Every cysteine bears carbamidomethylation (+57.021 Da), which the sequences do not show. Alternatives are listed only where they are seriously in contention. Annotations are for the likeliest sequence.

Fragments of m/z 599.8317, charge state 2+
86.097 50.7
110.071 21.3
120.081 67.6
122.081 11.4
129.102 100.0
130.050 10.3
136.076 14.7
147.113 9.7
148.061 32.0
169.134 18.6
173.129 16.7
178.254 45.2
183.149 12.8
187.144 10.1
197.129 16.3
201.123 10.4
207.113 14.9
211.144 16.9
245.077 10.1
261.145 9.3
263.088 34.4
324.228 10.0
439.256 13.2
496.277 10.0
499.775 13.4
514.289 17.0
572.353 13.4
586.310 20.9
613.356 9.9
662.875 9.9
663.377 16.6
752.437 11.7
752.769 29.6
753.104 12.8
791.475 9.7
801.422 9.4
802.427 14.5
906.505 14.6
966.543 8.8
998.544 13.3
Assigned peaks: 86.10 = imm L/I; 130.05 = y1-18; 148.06 = y1; 173.13 = a2; 201.12 = b2; 245.08 = y2-18; 263.09 = y2; 324.23 = int(PLL); 439.26 = int(EVPL); 496.28 = b5-18; 514.29 = b5; 586.31 = y5; 613.36 = b6; 998.54 = y9
Putative IDs: {"VTLAEVPLLDE": 0.99}
Modified residues: none
Chemical formula: C54H91N11O19
Mass error: -0.4 ppm
Share of listed intensity explained: 33%
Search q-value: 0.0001
Source protein: Drebrin (DBN1, Q16643)
Position in protein: 504-514
Species: Homo sapiens
Stretches of unproven order: V1-T2, L3-E5, P7-L9

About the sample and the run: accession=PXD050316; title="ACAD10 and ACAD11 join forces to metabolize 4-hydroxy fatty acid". Species: Homo sapiens. Sample details: material: cell lysate affinity pull-down; extract: anti-HA pull-down. enzyme=Glu-C. MS instrument: Orbitrap Fusion Lumos | fragmentation: HCD.